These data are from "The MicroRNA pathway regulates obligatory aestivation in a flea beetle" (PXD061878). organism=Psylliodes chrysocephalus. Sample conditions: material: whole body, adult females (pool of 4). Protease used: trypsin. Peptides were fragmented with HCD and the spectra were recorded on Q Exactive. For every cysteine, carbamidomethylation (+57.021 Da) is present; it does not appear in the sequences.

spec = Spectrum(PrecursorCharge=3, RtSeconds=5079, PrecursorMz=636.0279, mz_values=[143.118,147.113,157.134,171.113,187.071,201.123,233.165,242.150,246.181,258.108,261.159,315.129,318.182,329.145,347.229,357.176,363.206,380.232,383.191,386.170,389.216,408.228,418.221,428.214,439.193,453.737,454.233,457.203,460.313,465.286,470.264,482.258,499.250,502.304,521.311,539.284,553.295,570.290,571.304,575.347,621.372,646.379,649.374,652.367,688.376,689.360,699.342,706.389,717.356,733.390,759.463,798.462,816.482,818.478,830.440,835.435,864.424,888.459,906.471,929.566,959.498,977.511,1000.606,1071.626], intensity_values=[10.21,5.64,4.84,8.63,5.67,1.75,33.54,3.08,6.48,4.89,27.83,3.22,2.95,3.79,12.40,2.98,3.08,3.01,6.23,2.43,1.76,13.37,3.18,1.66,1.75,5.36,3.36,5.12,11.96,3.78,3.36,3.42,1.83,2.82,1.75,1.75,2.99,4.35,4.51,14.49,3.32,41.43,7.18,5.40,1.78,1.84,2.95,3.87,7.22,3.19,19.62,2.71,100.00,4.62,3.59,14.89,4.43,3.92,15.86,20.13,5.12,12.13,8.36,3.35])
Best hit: FLFLGAGEAAIGIADLTVK
Confidence in the match: 99%
Share of listed intensity explained: 82% | Species: Psylliodes chrysocephalus | Measured neutral mass: 1905.062 Da | Order not shown by the fragments: F1-L2, G5-A6
Marked peaks: 143.118 int. LG-28, 147.113 y1, 171.113 int. LG, 187.071 int. GE, 201.123 int. TV, 233.165 a2, 242.150 int. LGA, 246.181 y2, 258.108 int. AGE, 261.159 b2, 315.129 int. GAGE, 318.182 int. FLG, 329.145 int. AGEA, 347.229 y3, 357.176 int. GIAD, 380.232 y7^2, 389.216 int. FLGA, 408.228 b3, 460.313 y4, 465.286 y9^2, 521.311 b4, 575.347 y5, 621.372 a6, 646.379 y6, 649.374 b6, 688.376 b7-18, 706.389 b7, 759.463 y7, 798.462 y8-18, 816.482 y8, 835.435 b8, 888.459 b9-18, 906.471 b9, 929.566 y9, 959.498 b10-18, 977.511 b10, 1000.606 y10